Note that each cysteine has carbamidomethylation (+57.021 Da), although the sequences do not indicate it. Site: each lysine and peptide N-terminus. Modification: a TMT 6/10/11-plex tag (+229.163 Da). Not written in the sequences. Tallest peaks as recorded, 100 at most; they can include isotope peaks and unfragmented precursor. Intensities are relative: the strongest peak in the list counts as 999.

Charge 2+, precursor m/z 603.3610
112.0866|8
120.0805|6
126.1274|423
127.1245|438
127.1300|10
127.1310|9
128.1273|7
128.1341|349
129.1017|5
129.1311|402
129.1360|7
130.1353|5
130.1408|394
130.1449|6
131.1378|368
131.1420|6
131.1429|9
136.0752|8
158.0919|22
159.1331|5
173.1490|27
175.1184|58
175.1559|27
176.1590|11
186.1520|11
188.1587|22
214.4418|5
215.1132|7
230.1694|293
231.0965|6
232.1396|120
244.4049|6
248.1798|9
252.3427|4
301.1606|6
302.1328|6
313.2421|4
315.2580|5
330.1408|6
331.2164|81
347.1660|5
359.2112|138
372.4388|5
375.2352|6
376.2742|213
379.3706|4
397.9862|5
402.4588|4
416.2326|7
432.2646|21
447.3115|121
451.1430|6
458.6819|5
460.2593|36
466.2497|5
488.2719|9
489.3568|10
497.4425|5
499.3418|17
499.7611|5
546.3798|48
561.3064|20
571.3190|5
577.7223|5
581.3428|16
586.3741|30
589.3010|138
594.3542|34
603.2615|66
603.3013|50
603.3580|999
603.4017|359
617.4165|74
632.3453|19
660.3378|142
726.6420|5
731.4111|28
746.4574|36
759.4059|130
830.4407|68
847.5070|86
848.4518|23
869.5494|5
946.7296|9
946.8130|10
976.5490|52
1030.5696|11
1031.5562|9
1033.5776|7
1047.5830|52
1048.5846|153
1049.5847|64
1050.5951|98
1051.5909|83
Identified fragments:
m/z 376.2742: y1
m/z 447.3115: y2
m/z 546.3798: y3
m/z 617.4165: y4
m/z 746.4574: y5
m/z 847.5070: y6
m/z 359.2112: b1
m/z 460.2593: b2
m/z 589.3010: b3
m/z 660.3378: b4
m/z 759.4059: b5
m/z 830.4407: b6
m/z 331.2164: a1
m/z 432.2646: a2
m/z 561.3064: a3
m/z 632.3453: a4
m/z 731.4111: a5
m/z 594.3542: parent-H2O^2
m/z 603.3580: parent^2
m/z 231.0965: internal-TE
m/z 302.1328: internal-TEA
m/z 230.1694: tag ion
m/z 126.1274: reporter ion
m/z 127.1245: reporter ion
m/z 127.1300: reporter ion
m/z 127.1310: reporter ion
m/z 128.1273: reporter ion
m/z 128.1341: reporter ion
m/z 129.1311: reporter ion
m/z 129.1360: reporter ion
m/z 130.1353: reporter ion
m/z 130.1408: reporter ion
m/z 130.1449: reporter ion
m/z 131.1378: reporter ion
m/z 131.1420: reporter ion
m/z 131.1429: reporter ion
Proposed peptide: ETEAVAK
Est. probability: 0.99
Mods: only the fixed ones
Precursor error: +0.5 ppm
Cleavages seen: 6 of 6
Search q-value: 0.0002
Protein: Flagellar associated protein (CHLRE_09g387689v5, A0A2K3DDV4)
Protein positions: 1231-1237
Protein's organism: Chlamydomonas reinhardtii
Stretches of unproven order: none

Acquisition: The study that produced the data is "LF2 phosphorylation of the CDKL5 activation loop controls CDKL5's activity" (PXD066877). In terms of species, the sample is from Chlamydomonas reinhardtii. Sample details: method: TMT 6-plex, Q Exactive Plus. Peptides were produced with trypsin as the protease. Fragmented using HCD.